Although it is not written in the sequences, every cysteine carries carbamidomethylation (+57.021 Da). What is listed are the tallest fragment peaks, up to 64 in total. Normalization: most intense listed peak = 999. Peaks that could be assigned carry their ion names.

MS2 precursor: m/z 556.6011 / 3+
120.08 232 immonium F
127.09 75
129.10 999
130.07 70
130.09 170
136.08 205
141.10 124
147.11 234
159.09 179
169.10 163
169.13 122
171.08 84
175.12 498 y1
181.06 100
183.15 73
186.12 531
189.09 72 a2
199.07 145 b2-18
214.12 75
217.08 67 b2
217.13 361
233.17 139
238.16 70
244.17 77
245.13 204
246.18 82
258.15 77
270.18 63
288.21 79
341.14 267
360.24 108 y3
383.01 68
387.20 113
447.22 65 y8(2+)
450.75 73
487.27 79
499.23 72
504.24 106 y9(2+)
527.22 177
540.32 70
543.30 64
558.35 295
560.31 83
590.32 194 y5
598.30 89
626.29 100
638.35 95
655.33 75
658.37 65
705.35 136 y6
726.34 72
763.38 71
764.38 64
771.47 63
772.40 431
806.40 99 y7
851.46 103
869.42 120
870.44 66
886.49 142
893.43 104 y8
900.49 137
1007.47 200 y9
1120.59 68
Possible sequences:
1. ESSPFINSTDTEKGR (very strong)
Modifications: none
Precursor error: +1.0 ppm
Matched intensity: 21%
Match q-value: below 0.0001
Source protein: Solute carrier family 12 member 5 (Slc12a5, Q91V14)
Species: Mus musculus
Precursor neutral mass: 1666.781 Da
Order taken from the database: E1-S2, S3-I6, T11-E12, K13-G14

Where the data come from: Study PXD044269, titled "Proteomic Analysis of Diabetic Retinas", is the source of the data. In terms of species, the sample is from Mus musculus. Sample conditions: strain: C57BL/6J; material: retina; extract: global proteome (no glycan enrichment). Protein digestion was performed with trypsin. Acquisition: HCD on LTQ Orbitrap Velos.